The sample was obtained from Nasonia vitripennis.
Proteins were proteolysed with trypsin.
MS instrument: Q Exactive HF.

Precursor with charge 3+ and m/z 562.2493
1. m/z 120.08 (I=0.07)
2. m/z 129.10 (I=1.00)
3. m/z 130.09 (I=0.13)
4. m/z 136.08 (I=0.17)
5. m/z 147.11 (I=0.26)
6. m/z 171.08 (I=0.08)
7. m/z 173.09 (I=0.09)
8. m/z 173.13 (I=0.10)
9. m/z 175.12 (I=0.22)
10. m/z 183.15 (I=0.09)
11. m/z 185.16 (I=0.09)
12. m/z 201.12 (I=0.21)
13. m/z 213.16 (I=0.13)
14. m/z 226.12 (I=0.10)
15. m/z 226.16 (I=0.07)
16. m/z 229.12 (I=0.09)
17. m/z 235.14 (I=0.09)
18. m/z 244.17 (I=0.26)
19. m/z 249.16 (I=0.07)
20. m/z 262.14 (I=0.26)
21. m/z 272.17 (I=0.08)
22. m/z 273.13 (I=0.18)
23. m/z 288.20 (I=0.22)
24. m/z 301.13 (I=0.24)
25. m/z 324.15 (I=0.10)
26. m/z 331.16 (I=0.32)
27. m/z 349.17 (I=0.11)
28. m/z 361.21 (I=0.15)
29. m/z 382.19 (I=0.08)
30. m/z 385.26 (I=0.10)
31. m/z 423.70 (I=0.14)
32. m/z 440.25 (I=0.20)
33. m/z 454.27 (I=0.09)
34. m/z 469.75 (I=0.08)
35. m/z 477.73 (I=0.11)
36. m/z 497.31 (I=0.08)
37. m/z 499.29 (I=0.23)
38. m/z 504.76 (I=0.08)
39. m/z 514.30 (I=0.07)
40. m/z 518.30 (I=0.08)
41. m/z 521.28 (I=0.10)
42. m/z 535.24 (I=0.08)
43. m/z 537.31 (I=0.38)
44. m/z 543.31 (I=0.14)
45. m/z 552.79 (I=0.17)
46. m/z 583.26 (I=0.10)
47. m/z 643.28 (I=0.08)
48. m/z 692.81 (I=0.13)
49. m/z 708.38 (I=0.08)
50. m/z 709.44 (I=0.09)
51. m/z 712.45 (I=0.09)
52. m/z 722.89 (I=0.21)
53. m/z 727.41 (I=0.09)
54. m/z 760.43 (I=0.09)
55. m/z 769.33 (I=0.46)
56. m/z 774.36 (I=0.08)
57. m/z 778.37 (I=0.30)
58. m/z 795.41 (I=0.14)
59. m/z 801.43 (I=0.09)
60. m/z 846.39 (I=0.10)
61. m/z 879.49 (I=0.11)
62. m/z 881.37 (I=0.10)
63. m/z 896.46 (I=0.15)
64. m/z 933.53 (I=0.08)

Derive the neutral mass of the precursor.
Subtract 1.00728 from the m/z and multiply the result by 3: 1683.726 Da.

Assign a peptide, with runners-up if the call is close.
HYVTDDGKGEMNYR (confident, 99%)

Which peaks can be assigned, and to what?
769.33	y6+
301.13	b2+
175.12	y1+
273.13	a2+
136.08	imm. Y
692.81	y12++
477.73	y8++
583.26	y4+
643.28	y11++
535.24	y9++
382.19	b3-H2O+
Looks chimeric with: LDTSGNPPAPR, charge 2, m/z 562.79; its peaks: b2+ 229.12, y2+ 272.17, y5+ 537.31, y7+ 708.38, y8+ 795.41, y9+ 896.46